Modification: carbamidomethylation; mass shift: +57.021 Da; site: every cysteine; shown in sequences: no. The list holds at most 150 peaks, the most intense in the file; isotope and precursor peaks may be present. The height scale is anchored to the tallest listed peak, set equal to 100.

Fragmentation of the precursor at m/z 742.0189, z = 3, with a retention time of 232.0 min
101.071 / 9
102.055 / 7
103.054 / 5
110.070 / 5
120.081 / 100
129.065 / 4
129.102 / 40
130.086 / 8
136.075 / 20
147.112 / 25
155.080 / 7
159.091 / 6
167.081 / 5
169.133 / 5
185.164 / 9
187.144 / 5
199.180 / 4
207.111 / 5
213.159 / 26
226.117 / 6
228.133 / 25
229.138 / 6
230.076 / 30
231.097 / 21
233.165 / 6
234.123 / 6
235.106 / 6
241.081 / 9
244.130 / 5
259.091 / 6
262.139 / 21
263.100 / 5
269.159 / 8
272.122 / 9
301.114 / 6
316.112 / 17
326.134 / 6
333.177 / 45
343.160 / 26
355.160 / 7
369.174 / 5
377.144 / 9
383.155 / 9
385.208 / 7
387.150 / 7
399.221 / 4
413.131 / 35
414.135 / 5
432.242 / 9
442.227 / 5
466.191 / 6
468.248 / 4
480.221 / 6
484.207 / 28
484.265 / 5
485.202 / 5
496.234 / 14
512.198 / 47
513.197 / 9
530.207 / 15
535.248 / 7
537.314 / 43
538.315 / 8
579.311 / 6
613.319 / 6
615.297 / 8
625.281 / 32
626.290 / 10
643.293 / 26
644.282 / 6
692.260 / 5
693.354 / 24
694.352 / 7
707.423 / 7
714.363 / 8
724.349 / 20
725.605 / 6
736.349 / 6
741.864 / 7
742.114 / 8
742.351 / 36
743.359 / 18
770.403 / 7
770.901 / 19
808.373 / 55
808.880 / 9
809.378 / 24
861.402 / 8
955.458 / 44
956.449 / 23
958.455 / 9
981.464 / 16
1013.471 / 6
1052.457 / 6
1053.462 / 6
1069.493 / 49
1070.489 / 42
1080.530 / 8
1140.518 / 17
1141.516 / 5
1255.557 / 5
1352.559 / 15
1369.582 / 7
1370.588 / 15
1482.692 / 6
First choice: EEN[+0.9840]GVLVLNDANFDNFVADK (99%)
Modifications: deamidation on N3
Chemical formula: C97H146N24O36
Calculated monoisotopic mass: 2223.0332 Da
Intensity explained: 66%
Observed mass: 2223.035 Da
Order taken from the database: N3-V5
Fragment assignments: 102.055 is a(1), 120.081 is imm F, 129.102 is y(1)-H2O, 130.086 is y(1)-NH3, 147.112 is y(1), 185.164 is internal VL-CO, 213.159 is internal VL, 228.133 is internal LN, 229.138 is internal LN iso1, 230.076 is internal ND, 231.097 is a(2), 235.106 is internal FD-CO, 241.081 is b(2)-H2O, 244.130 is y(2)-H2O, 259.091 is b(2), 262.139 is y(2), 263.100 is internal FD, 272.122 is internal N[+0.9840]GV, 301.114 is internal NDA, 333.177 is y(3), 343.160 is internal LND, 377.144 is internal NFD, 385.208 is internal N[+0.9840]GVL, 413.131 is b(4)-H2O, 414.135 is b(4)-H2O iso1, 432.242 is y(4), 442.227 is internal VLND, 512.198 is b(5)-H2O, 513.197 is b(5)-H2O iso1, 530.207 is b(5), 535.248 is y(9)^2+, 579.311 is y(5), 615.297 is a(6), 625.281 is b(6)-H2O, 626.290 is b(6)-H2O iso1, 643.293 is b(6), 693.354 is y(6), 694.352 is y(6) iso1, 724.349 is b(7)-H2O, 736.349 is precursor-NH3^3+, 808.373 is y(7), 809.378 is y(7) iso1, 955.458 is y(8), 1052.457 is y(9)-NH3, 1053.462 is y(9)-NH3 iso1, 1069.493 is y(9), 1070.489 is y(9) iso1, 1140.518 is y(10), 1141.516 is y(10) iso1, 1255.557 is y(11), 1352.559 is y(12)-NH3, 1369.582 is y(12), 1482.692 is y(13)

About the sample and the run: The sample originates from Homo sapiens. Experimental condition: fraction: 03. The proteins were cleaved with trypsin. Ions fragmented via HCD.